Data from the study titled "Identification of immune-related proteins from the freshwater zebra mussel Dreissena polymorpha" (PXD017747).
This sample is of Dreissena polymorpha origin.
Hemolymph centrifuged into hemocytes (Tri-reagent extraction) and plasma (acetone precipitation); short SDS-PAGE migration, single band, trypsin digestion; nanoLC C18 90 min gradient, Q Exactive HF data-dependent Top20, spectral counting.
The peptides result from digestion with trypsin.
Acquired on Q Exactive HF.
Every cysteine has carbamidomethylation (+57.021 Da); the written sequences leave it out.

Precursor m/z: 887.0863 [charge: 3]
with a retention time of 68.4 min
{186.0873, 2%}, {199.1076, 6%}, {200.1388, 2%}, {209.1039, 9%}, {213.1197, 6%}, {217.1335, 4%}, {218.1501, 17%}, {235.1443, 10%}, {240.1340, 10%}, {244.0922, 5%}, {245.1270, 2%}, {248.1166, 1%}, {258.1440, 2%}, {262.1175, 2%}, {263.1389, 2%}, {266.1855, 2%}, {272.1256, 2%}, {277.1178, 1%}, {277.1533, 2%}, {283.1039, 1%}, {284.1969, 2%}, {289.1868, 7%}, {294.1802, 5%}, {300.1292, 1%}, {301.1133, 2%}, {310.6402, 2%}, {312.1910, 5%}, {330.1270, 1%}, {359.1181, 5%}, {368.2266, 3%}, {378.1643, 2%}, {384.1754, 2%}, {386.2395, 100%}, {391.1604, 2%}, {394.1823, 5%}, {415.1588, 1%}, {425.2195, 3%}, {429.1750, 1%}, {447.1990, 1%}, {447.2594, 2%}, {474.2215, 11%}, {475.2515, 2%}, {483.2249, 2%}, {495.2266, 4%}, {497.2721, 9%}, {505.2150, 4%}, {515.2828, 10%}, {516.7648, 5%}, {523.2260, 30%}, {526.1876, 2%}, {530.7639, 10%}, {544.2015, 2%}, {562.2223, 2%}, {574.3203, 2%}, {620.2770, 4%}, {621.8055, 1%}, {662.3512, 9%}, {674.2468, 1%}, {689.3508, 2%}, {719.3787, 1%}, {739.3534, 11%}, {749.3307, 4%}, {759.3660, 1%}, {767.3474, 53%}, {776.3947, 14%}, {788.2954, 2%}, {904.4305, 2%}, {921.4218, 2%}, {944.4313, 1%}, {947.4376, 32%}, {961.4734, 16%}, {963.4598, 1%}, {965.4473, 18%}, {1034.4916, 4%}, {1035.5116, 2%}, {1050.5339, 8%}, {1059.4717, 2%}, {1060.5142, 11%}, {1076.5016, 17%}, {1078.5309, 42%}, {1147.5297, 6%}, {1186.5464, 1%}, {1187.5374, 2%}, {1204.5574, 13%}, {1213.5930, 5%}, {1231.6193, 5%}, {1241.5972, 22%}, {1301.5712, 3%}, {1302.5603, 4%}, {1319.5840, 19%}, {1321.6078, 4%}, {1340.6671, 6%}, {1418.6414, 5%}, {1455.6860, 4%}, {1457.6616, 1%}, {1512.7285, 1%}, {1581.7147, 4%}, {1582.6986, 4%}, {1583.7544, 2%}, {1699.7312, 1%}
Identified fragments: {"218.1501": "y2 +AK", "289.1868": "y3 +A", "386.2395": "y4 +P", "515.2828": "y5 +E", "258.1440": "y5 2+", "662.3512": "y6 +F", "776.3947": "y7 +N", "961.4734": "y9 +GQ", "1076.5016": "y10 +D", "1147.5297": "y11 +A", "1204.5574": "y12 +G", "1319.5840": "y13 +D", "1418.6414": "y14 +V", "1581.7147": "y15 +Y", "209.1039": "b2 +HA", "394.1823": "b4 +GQ", "523.2260": "b5 +E", "262.1175": "b5 2+", "620.2770": "b6 +P", "310.6402": "b6 2+", "767.3474": "b7 +F", "384.1754": "b7 2+", "965.4473": "b9 +PT", "483.2249": "b9 2+", "1078.5309": "b10 +I", "1241.5972": "b11 +Y", "1340.6671": "b12 +V", "1455.6860": "b13 +D", "1512.7285": "b14 +G", "1583.7544": "b15 +A", "200.1388": "y2-H2O", "368.2266": "y4-H2O", "497.2721": "y5-H2O", "759.3660": "y7-NH3", "1059.4717": "y10-NH3", "1186.5464": "y12-H2O", "1187.5374": "y12-NH3", "1301.5712": "y13-H2O", "1302.5603": "y13-NH3", "248.1166": "b3-H2O", "505.2150": "b5-H2O", "749.3307": "b7-H2O", "947.4376": "b9-H2O", "474.2215": "b9-H2O 2+", "1060.5142": "b10-H2O", "530.7639": "b10-H2O 2+", "739.3534": "a7", "1050.5339": "a10", "1213.5930": "a11", "186.0873": "GQ internal", "199.1076": "PT internal", "217.1335": "PF-CO internal", "235.1443": "YV-CO internal", "240.1340": "PAA internal", "244.0922": "DGA internal", "245.1270": "PF internal", "263.1389": "YV internal", "272.1256": "VDG internal", "277.1178": "FE internal", "277.1533": "IY internal", "294.1802": "PTI-H2O internal", "300.1292": "GQN internal", "301.1133": "DGQ internal", "312.1910": "PTI internal", "359.1181": "DGAD internal", "378.1643": "YVD internal", "391.1604": "NFE internal", "415.1588": "DGQN internal", "447.1990": "GQNF internal", "475.2515": "PTIY internal", "574.3203": "PTIYV internal", "689.3508": "PTIYVD internal", "719.3787": "PFPTIY internal"}
Potential peptides: {"HAGQEPFPTIYVDGADGQNFEPAAK": "confident, 99%"}
Modified residues: none
Theoretical neutral mass: 2658.2350 Da
Share of listed intensity explained: 91%
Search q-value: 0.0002
Measured neutral mass: 2658.237 Da